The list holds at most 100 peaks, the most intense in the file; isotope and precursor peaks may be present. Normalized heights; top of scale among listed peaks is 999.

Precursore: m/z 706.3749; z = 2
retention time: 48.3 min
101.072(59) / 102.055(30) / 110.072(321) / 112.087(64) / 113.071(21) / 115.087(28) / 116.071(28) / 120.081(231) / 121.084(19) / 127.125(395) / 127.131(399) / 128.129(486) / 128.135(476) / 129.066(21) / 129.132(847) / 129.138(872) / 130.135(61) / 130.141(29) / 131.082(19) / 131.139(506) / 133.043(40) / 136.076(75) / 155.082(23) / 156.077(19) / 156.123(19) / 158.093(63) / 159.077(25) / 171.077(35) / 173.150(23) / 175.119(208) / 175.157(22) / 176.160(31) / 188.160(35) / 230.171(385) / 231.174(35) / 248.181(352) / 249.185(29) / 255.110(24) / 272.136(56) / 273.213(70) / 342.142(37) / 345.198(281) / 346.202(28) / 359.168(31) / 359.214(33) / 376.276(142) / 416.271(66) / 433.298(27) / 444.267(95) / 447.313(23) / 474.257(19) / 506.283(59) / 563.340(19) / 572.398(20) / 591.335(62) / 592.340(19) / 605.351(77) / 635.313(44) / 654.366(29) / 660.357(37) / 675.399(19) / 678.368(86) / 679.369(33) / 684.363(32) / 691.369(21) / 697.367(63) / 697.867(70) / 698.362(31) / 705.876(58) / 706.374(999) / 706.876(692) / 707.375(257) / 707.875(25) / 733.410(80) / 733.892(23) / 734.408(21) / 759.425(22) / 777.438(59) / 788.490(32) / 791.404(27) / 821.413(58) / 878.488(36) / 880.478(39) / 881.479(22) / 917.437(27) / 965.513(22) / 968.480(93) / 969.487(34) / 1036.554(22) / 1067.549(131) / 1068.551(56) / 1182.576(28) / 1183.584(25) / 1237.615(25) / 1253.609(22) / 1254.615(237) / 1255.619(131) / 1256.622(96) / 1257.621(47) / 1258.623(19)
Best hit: (+229.16)-DVFSVTSASNR (confidence 0.99)
PTMs: a TMT 6/10/11-plex tag on the N-terminus
Calculated mass: 1410.7306 Da
Intensity explained: 75%
Bonds covered: 9 of 10
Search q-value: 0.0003
From protein: Myeloid-specific peroxidase (mpx, I3J6I9)
Species: Oreochromis niloticus
Order not fixed by the main ion series: S9-N10
Peak labels: imm. R-NH3 (112.087), imm. F (120.081), imm. F isotope (121.084), tag reporter (127.125), tag reporter (127.131), tag reporter (128.129), tag reporter (128.135), tag reporter (129.132), tag reporter (129.138), tag reporter (130.135), tag reporter (130.141), tag reporter (131.139), y1-NH3 (158.093), y1 (175.119), intact tag (230.171), intact tag isotope (231.174), y2-NH3 (272.136), b1 (345.198), b1 isotope (346.202), y3-NH3 (359.168), a2 (416.271), b2 (444.267), a3 (563.340), b3 (591.335), b3 isotope (592.340), y6 (635.313), b4-H2O (660.357), b4 (678.368), b4 isotope (679.369), precursor-H2O++ (697.367), precursor-NH3++ (697.867), precursor++ (706.374), precursor++ isotope (706.876), precursor++ 2nd isotope (707.375), precursor++ 3rd isotope (707.875), b5-H2O (759.425), b5 (777.438), y8 (821.413), b6 (878.488), b7 (965.513), y9 (968.480), y9 isotope (969.487), b8 (1036.554), y10 (1067.549), y10 isotope (1068.551)

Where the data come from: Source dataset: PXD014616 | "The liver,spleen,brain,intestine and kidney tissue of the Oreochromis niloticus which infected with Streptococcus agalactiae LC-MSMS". Species: Oreochromis niloticus niloticus. Conditions of this sample: fraction: 5. Protease used: trypsin. MS instrument: Q Exactive | fragmentation: HCD.